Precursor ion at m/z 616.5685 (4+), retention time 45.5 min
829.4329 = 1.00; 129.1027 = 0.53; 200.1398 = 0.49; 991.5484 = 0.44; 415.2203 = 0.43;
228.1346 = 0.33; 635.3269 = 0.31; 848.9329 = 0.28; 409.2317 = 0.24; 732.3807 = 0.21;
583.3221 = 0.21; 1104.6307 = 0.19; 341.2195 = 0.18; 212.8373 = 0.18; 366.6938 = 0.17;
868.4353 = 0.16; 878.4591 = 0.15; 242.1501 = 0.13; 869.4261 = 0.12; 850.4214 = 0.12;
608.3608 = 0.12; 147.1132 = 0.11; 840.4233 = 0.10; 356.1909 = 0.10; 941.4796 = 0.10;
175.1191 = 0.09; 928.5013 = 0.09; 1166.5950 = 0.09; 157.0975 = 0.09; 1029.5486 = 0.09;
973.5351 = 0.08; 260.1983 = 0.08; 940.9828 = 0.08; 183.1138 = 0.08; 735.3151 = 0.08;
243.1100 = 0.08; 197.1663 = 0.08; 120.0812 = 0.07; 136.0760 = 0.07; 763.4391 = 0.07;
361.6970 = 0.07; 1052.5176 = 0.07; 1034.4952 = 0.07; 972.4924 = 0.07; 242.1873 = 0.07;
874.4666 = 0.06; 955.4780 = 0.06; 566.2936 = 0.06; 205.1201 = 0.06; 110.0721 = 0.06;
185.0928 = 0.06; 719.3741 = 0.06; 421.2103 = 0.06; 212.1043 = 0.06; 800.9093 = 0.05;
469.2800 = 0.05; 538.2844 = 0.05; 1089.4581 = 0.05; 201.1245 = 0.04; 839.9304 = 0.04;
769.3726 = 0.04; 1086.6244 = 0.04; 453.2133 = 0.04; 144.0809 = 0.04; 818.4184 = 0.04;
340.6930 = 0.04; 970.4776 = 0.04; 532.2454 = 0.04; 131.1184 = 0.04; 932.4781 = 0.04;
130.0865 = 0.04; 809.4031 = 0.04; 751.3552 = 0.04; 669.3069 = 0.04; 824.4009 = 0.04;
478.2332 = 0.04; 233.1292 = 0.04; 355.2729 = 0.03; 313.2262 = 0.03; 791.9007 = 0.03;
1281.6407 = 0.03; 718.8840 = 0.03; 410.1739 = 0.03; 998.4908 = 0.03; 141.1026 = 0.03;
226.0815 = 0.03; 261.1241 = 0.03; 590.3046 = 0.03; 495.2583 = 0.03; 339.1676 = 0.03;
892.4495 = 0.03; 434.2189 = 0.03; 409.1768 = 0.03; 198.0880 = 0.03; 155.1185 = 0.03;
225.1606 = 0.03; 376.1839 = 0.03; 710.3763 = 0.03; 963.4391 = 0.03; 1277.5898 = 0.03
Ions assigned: 175.1191 y1+; 409.2317 y3+; 205.1201 y3++; 635.3269 y5+; 732.3807 y6+; 366.6938 y6++; 829.4329 y7+; 415.2203 y7++; 928.5013 y8+; 1029.5486 y9+; 848.9329 y15++; 566.2936 y15+++; 892.4495 y16++; 940.9828 y17++; 228.1346 b2+; 341.2195 b3+; 469.2800 b4+; 583.3221 b5+; 261.1241 y4-NH3++; 791.9007 y14-NH3++; 839.9304 y15-H2O++; 840.4233 y15-NH3++; 809.4031 b15-NH3++; 200.1398 a2+; 313.2262 a3+; 129.1027 int(GV-CO); 157.0975 int(GV); 183.1138 int(TV-H2O); 185.0928 int(PS); 201.1245 int(TV); 212.1043 int(NP); 242.1501 int(LQ); 243.1100 int(QN); 356.1909 int(LQN); 421.2103 int(PPPE); 110.0721 immonium H; 136.0760 immonium Y; 941.4796 y17++ M+1
Rank 1: NLLQNPSPYGVNHTVPPPEPHR
Reliability: firm
PTMs: none
Mass error: -0.2 ppm
Source protein: F-box only protein 50 (nccrp1, Q568V3)
Protein positions: 40-61
Another precursor seems to contribute: KIIDEQFVLK (2+, m/z 616.87): 147.1132 y1+; 242.1873 b2+; 260.1983 y2+; 355.2729 b3+; 763.4391 y6+; 874.4666 b7+; 878.4591 y7+; 973.5351 b8+; 991.5484 y8+; 1086.6244 b9+; 1104.6307 y9+

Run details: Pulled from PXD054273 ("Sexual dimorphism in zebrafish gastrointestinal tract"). Species of origin: Danio rerio. Sample details: material: gastrointestinal tract. The enzyme used for digestion was trypsin. Tandem mass spectra were obtained on Q Exactive HF by means of HCD fragmentation.